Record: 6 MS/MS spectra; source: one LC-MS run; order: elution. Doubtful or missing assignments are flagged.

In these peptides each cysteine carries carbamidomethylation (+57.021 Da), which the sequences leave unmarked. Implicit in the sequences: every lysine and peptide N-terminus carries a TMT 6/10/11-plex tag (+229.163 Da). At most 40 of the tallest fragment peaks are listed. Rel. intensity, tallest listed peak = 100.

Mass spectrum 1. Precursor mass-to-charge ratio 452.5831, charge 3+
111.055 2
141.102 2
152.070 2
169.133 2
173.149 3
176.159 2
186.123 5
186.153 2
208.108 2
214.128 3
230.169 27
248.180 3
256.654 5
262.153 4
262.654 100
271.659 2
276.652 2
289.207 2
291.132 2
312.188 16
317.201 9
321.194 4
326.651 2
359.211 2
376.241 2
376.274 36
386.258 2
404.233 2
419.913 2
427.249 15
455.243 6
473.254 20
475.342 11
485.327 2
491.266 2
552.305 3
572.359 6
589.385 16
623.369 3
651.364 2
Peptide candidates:
1. SSS[Phospho]PVNVK [98%]
Modified residues: phosphorylation on S3
Precursor error: +0.8 ppm
Taxon: Homo sapiens
Explained peaks: 376.274 (y(1)) | 475.342 (y(2)) | 589.385 (y(3)) | 317.201 (b(1)) | 404.233 (b(2)) | 572.359 (y(3)-NH3) | 473.254 (b(3)-H3PO4) | 289.207 (a(1)) | 376.241 (a(2)) | 230.169 (cleaved tag)

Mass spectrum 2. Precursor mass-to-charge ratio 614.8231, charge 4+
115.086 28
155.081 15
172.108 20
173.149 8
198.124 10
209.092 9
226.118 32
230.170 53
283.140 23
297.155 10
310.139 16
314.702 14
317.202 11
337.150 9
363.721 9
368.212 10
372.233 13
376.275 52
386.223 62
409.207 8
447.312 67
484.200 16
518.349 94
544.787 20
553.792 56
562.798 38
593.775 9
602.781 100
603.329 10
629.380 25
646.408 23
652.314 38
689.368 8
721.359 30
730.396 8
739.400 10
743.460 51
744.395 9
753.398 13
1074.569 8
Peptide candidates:
1. SS[Phospho]PSARPPDVPGQQPQAAK [95%]
Modified residues: phosphorylation on S2
Precursor error: +0.3 ppm
Taxon: Homo sapiens
Explained peaks: 376.275 (y(1)) | 447.312 (y(2)) | 518.349 (y(3)) | 646.408 (y(4)) | 743.460 (y(5)) | 372.233 (y(5)²⁺) | 317.202 (b(1)) | 484.200 (b(2)) | 602.781 (b(9)²⁺) | 652.314 (b(10)²⁺) | 629.380 (y(4)-NH3) | 363.721 (y(5)-NH3²⁺) | 386.223 (b(2)-H3PO4) | 553.792 (b(9)-H3PO4²⁺) | 593.775 (b(9)-H2O²⁺) | 603.329 (b(10)-H3PO4²⁺) | 744.395 (b(13)-H3PO4²⁺) | 155.081 (internal-PG) | 198.124 (internal-QP-CO) | 226.118 (internal-QP) | 283.140 (internal-PGQ) | 297.155 (internal-PQA) | 310.139 (internal-PPD) | 409.207 (internal-PPDV) | 230.170 (cleaved tag)

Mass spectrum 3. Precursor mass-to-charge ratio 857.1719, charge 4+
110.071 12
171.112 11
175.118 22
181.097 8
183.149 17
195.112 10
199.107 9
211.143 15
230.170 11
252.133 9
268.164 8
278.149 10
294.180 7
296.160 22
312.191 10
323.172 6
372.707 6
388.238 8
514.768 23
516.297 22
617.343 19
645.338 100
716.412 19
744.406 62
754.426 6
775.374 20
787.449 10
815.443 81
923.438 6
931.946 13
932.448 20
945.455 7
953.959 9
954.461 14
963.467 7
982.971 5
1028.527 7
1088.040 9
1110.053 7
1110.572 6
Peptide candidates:
1. GTQEVAPPTPLTPTSHTANTS[Phospho]PRPVSGMER [60%]
2. GTQEVAPPTPLTPTS[Phospho]HTANTSPRPVSGMER [10%]
3. GTQEVAPPTPLTPT[Phospho]SHTANTSPRPVSGMER [5%]
4. GTQEVAPPTPLTPTSHT[Phospho]ANTSPRPVSGMER [5%]
The doubt is over which residue is modified.
Explained peaks (top candidate): 175.118 (y(1)) | 775.374 (y(7)) | 1028.527 (y(9)) | 514.768 (y(9)²⁺) | 388.238 (b(2)) | 516.297 (b(3)) | 645.338 (b(4)) | 744.406 (b(5)) | 815.443 (b(6)) | 953.959 (y(18)-H3PO4²⁺) | 617.343 (a(4)) | 716.412 (a(5)) | 787.449 (a(6)) | 171.112 (internal-VA) | 181.097 (internal-PT-H2O) | 183.149 (internal-PL-CO) | 195.112 (internal-PP) | 199.107 (internal-PT) | 211.143 (internal-PL) | 268.164 (internal-VAP) | 278.149 (internal-PPT-H2O) | 294.180 (internal-TPL-H2O) | 296.160 (internal-PPT) | 312.191 (internal-TPL) | 110.071 (Imm-H) | 230.170 (cleaved tag) | 954.461 (y(18)-H3PO4²⁺ isotope)

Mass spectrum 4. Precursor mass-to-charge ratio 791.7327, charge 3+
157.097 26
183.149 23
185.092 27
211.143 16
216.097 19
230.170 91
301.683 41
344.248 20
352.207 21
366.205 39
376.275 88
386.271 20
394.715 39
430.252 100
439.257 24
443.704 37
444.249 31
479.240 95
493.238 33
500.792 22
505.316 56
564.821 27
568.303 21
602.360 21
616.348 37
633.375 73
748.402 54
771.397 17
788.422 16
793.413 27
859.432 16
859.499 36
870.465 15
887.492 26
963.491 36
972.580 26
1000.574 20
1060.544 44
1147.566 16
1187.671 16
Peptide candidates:
1. RFS[Phospho]EGVLQSPSQDQEK [99%]
Modified residues: phosphorylation on S3
Precursor error: -0.7 ppm
Taxon: Homo sapiens
Explained peaks: 376.275 (y(1)) | 505.316 (y(2)) | 633.375 (y(3)) | 748.402 (y(4)) | 963.491 (y(6)) | 1060.544 (y(7)) | 1147.566 (y(8)) | 386.271 (b(1)) | 443.704 (b(5)²⁺) | 493.238 (b(6)²⁺) | 616.348 (y(3)-NH3) | 859.432 (y(5)-NH3) | 602.360 (b(3)-H3PO4) | 301.683 (b(3)-H3PO4²⁺) | 366.205 (b(4)-H3PO4²⁺) | 788.422 (b(5)-H3PO4) | 394.715 (b(5)-H3PO4²⁺) | 887.492 (b(6)-H3PO4) | 444.249 (b(6)-H3PO4²⁺) | 1000.574 (b(7)-H3PO4) | 500.792 (b(7)-H3PO4²⁺) | 564.821 (b(8)-H3PO4²⁺) | 157.097 (internal-GV) | 185.092 (internal-SP) | 216.097 (internal-QS) | 230.170 (cleaved tag)

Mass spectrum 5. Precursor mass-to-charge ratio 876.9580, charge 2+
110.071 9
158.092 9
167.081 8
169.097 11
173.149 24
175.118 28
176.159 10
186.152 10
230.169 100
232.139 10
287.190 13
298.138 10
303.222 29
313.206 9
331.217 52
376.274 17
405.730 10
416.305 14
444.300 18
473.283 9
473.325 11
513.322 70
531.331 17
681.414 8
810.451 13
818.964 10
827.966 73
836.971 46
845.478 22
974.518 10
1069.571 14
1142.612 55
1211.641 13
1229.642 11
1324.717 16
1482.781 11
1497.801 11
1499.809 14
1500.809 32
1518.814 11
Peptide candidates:
1. TIS[Phospho]PAESTALLQGR [99%]
Modified residues: phosphorylation on S3
Precursor error: -0.4 ppm
Taxon: Homo sapiens
Explained peaks: 175.118 (y(1)) | 232.139 (y(2)) | 473.283 (y(4)) | 845.478 (y(8)) | 974.518 (y(9)) | 1142.612 (y(11)) | 331.217 (b(1)) | 444.300 (b(2)) | 158.092 (y(1)-NH3) | 1211.641 (y(12)-H3PO4) | 1324.717 (y(13)-H3PO4) | 513.322 (b(3)-H3PO4) | 681.414 (b(5)-H3PO4) | 810.451 (b(6)-H3PO4) | 1069.571 (b(9)-H3PO4) | 303.222 (a(1)) | 416.305 (a(2)) | 827.966 (prec-H3PO4²⁺) | 169.097 (internal-PA) | 298.138 (internal-PAE) | 230.169 (cleaved tag)

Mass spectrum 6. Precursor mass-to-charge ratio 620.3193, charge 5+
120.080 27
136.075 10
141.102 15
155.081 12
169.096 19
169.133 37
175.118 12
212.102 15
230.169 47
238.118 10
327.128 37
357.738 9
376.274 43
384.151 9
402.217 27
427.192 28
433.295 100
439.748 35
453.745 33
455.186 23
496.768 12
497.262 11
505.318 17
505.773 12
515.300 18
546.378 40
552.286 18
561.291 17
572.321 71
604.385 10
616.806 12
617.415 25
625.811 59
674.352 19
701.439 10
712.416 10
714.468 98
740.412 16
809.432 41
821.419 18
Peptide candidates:
1. GDLGPAS[Phospho]PSQELGSQPVPGGDGAPALGK [90%]
Modified residues: phosphorylation on S7
Precursor error: +2.1 ppm
Taxon: Homo sapiens
Explained peaks: 376.274 (y(1)) | 433.295 (y(2)) | 546.378 (y(3)) | 617.415 (y(4)) | 714.468 (y(5)) | 357.738 (y(5)²⁺) | 402.217 (b(2)) | 515.300 (b(3)) | 572.321 (b(4)) | 740.412 (b(6)) | 809.432 (b(7)-H3PO4) | 712.416 (a(6)) | 141.102 (internal-PA-CO) | 155.081 (internal-GP) | 169.096 (internal-PA) | 212.102 (internal-PGG) | 327.128 (internal-PGGD) | 384.151 (internal-PGGDG) | 455.186 (internal-PGGDGA) | 230.169 (cleaved tag)

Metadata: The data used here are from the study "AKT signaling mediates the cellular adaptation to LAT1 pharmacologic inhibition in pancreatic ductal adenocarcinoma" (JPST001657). The specimen is from Homo sapiens. Digestion was done with trypsin. Analysis was carried out on Q Exactive.